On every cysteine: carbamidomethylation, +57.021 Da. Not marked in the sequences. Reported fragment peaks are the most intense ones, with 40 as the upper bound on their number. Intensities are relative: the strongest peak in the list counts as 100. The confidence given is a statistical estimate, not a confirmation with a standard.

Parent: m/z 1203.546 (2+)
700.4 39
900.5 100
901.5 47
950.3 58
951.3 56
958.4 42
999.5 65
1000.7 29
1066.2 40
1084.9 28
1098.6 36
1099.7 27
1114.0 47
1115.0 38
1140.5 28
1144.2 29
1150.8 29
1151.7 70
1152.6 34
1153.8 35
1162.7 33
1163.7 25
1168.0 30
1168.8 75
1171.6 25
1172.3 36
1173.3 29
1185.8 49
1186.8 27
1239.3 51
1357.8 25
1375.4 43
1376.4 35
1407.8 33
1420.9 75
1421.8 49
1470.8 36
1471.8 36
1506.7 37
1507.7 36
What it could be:
* GCIEM[Oxidation]DTLNEEVVSLYNFEK: 90%
Monoisotopic mass: 2405.0767 Da; Matched intensity: 29%; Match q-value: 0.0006; Source protein: Laminin subunit alpha-5 (LAMA5, F7BXV9); Location: 2895-2914; Stretches of unproven order: G1-L8, N9-E11, S14-L15, Y16-K20
Explained peaks: 900.5: y7 | 999.5: y8 | 901.5: y7 iso1 | 700.4: y5 | 1506.7: b13 | 1470.8: y12 | 1507.7: b13 iso1 | 1471.8: y12 iso1 | 1098.6: y9 | 1000.7: y8 iso1 | 1099.7: y9 iso1

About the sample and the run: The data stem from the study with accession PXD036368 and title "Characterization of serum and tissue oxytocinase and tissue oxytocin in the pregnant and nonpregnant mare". Species sampled: Equus caballus. Protease: trypsin. Note that the instrument was Orbitrap Fusion. MS2 resolution: low (0.5 m/z tolerance).